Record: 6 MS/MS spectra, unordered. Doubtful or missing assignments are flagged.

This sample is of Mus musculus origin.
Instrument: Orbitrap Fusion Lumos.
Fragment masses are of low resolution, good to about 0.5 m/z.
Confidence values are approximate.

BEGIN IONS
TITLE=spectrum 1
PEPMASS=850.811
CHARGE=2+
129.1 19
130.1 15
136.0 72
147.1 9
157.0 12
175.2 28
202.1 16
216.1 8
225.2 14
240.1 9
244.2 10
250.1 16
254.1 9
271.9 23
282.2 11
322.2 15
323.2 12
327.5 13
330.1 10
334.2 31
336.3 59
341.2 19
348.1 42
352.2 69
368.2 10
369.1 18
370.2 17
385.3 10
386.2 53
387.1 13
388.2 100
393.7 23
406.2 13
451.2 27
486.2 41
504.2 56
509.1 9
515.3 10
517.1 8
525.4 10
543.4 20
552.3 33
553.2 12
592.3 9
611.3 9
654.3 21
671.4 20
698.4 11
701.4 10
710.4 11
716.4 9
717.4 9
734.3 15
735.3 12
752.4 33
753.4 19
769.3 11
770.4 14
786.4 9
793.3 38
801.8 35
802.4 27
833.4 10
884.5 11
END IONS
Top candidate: NSNSDS(ph)DDDERPNR
Match probability: 0.65
Alternatives: NSNS(ph)DSDDDERPNR (confidence 0.20); NS(ph)NSDSDDDERPNR (confidence 0.10)
Fragment annotation (first sequence): {"y1": 175.2, "y3": 386.2, "y5": 671.4, "y6": 786.4, "y7++": 451.2, "y9++": 592.3, "b2": 202.1, "y3-H2O": 368.2, "y5-NH3": 654.3, "y6-NH3": 769.3, "b4-H2O": 385.3, "precursor-H3PO4++": 801.8, "y3 13C": 387.1}

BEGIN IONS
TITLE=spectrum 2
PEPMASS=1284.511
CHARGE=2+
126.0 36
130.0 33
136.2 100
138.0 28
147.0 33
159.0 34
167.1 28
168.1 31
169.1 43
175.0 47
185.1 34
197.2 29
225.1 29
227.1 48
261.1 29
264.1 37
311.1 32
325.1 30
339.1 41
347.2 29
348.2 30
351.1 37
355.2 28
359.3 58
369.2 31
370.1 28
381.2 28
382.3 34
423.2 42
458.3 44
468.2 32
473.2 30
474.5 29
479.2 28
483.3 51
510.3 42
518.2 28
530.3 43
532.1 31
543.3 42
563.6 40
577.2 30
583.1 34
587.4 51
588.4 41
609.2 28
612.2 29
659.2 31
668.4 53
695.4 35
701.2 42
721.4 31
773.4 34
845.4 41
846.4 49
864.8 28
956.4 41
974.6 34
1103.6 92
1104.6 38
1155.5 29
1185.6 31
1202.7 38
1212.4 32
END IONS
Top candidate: unassigned

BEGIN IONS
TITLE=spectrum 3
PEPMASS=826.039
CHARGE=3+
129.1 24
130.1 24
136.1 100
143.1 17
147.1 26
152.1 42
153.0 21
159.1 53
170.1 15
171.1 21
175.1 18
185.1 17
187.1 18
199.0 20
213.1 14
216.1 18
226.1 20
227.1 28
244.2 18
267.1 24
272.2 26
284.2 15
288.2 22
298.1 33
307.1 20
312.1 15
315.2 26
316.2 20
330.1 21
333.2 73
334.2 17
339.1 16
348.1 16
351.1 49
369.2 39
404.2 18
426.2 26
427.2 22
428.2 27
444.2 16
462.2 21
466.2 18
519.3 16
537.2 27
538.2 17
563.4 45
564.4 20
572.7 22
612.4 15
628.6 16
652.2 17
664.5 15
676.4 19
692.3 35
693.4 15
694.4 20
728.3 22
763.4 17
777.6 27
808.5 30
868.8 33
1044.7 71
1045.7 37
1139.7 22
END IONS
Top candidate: QSS(ph)TADAPEAQHEPGITITEWK
Match probability: 0.60
Alternatives: QSST(ph)ADAPEAQHEPGITITEWK (confidence 0.35)
Fragment annotation (first sequence): {"y1": 147.1, "y2": 333.2, "y3": 462.2, "y4": 563.4, "y5": 676.4, "y6": 777.6, "y9": 1044.7, "y15++": 868.8, "b2": 216.1, "y1-H2O": 129.1, "y2-H2O": 315.2, "b2-NH3": 199.0, "b4-H2O": 466.2, "b5-H2O": 537.2, "b6-H2O or b12++": 652.2, "Imm-W": 159.1, "y4 13C": 564.4, "y9 13C": 1045.7}

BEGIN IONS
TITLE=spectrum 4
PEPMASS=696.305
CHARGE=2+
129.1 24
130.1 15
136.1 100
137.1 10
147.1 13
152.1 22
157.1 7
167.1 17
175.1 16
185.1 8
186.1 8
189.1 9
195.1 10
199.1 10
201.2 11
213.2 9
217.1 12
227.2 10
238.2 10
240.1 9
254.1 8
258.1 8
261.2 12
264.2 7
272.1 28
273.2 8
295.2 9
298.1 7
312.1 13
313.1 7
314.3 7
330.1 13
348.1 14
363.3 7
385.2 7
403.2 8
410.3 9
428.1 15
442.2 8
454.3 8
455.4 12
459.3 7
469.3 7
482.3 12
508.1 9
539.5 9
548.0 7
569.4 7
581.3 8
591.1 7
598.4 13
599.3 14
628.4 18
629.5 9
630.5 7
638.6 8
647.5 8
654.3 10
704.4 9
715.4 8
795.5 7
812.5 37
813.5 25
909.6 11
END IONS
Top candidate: TDVS(ph)PPSPQMPR
Match probability: 0.95
Mods: phosphorylation on S4 | Elemental formula: C55H91N16O22PS | Cleavages seen: 8 of 11
Fragment annotation: {"y1": 175.1, "y2": 272.1, "y3": 403.2, "y5": 628.4, "y6": 715.4, "y7": 812.5, "y8": 909.6, "b2": 217.1, "y1-H2O": 157.1, "y7-NH3": 795.5, "b2-H2O": 199.1, "b3-H2O": 298.1, "b4-H3PO4": 385.2, "b5-H3PO4": 482.3, "a2": 189.1, "precursor-H3PO4++": 647.5, "y5 13C": 629.5, "y7 13C": 813.5}

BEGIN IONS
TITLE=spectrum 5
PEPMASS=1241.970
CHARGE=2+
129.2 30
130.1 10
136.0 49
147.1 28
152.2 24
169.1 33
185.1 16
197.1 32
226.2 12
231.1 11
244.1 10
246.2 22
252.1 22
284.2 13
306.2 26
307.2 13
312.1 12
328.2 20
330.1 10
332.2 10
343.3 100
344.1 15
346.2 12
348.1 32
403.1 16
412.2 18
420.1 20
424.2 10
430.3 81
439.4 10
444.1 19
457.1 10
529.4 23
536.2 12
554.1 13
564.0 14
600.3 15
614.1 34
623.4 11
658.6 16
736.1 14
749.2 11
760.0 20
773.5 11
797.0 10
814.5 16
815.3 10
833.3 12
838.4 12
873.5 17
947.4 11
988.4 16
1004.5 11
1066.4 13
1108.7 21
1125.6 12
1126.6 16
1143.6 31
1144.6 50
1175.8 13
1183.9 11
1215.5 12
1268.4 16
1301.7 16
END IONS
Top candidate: EESEDDQNHS(ph)DEDNTEVSPVK
Match probability: 0.98
Mods: phosphorylation on S10 | Elemental formula: C94H144N27O50P | Cleavages seen: 9 of 20
Fragment annotation: {"y1": 147.1, "y2": 246.2, "y3": 343.3, "y4": 430.3, "y5": 529.4, "y8": 873.5, "y9": 988.4, "b3": 346.2, "b7": 833.3, "y1-H2O": 129.2, "y11-NH3": 1215.5, "y12-H3PO4": 1301.7, "b3-H2O": 328.2, "b4-H2O": 457.1, "b9-H2O": 1066.4, "b11-H3PO4": 1268.4, "a2": 231.1, "b8 or y16++": 947.4}

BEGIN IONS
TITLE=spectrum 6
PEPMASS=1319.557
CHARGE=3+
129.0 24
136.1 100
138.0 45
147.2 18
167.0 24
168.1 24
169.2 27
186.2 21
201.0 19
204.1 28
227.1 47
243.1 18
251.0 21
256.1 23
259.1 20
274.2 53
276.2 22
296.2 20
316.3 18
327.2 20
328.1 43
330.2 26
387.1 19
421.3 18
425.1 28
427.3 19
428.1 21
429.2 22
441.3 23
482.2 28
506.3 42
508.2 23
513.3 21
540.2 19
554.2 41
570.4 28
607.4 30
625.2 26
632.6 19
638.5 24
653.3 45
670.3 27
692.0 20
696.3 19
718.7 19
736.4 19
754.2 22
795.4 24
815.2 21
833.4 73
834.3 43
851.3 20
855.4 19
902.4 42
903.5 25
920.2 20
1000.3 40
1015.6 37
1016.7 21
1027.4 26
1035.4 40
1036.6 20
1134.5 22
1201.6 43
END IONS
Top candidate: none found